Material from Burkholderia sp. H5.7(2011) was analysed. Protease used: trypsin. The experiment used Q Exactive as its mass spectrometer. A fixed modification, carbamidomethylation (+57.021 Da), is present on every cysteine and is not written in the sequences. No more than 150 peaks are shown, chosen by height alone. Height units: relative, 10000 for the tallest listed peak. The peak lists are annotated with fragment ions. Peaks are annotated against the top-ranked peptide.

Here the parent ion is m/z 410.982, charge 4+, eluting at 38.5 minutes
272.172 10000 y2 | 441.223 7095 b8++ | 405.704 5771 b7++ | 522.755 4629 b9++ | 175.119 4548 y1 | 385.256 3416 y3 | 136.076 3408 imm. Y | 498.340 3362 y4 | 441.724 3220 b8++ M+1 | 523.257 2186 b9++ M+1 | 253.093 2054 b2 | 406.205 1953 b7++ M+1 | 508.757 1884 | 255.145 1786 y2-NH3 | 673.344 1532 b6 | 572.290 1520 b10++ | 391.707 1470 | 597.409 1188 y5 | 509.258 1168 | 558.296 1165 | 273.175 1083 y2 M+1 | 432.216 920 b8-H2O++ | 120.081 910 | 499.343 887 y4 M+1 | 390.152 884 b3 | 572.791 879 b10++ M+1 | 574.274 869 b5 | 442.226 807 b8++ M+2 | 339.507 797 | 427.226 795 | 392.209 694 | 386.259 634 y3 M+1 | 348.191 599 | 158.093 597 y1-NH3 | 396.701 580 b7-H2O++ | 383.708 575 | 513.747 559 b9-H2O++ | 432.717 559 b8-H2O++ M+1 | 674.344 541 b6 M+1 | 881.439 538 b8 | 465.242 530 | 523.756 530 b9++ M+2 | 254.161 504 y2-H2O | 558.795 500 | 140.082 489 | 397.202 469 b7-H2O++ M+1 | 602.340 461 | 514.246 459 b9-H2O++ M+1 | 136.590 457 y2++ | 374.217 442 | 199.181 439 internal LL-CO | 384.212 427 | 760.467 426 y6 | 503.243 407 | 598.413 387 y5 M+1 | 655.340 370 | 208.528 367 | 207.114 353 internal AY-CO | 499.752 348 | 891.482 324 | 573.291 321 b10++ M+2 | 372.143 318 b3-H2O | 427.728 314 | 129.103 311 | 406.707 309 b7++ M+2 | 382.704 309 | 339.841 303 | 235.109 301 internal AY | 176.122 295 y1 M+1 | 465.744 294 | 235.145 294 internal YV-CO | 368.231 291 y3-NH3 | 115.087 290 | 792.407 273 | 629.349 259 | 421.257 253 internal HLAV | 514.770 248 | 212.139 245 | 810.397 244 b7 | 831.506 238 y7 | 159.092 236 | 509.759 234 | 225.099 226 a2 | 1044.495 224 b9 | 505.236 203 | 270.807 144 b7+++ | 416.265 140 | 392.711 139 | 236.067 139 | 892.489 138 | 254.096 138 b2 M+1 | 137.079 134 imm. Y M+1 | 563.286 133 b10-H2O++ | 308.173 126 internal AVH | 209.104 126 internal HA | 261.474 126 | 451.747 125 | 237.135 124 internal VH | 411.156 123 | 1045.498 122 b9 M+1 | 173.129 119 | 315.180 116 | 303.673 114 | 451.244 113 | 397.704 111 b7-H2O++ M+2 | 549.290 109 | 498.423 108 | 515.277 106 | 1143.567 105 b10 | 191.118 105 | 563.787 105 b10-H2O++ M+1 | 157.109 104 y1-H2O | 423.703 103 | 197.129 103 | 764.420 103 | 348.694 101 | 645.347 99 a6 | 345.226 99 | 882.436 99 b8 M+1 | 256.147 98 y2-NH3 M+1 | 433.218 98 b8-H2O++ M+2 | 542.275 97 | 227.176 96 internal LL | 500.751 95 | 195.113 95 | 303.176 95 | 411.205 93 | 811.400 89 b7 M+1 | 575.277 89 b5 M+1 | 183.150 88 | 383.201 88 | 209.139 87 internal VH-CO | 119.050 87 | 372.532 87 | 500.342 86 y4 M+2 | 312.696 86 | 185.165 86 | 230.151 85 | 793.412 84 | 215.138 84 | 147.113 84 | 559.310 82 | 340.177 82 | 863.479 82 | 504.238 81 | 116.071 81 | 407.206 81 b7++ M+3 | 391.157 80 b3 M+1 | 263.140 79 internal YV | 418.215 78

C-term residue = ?
Arginine, R.

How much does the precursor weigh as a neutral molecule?
That works out to 1639.899 Da: (m/z − 1.00728) × 4.

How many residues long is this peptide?
Peptide length = 14 residues.

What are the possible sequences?
DHHLAVHAYVLLPR, 0.99

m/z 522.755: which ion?
That peak, m/z 522.755, is b9++: the first 9 residues (DHHLAVHAY), charge 2+.

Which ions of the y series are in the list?
y1, y2, y3, y4, y5, y6 and y7.

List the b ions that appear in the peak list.
b2, b3, b5, b6, b7, b8, b9 and b10.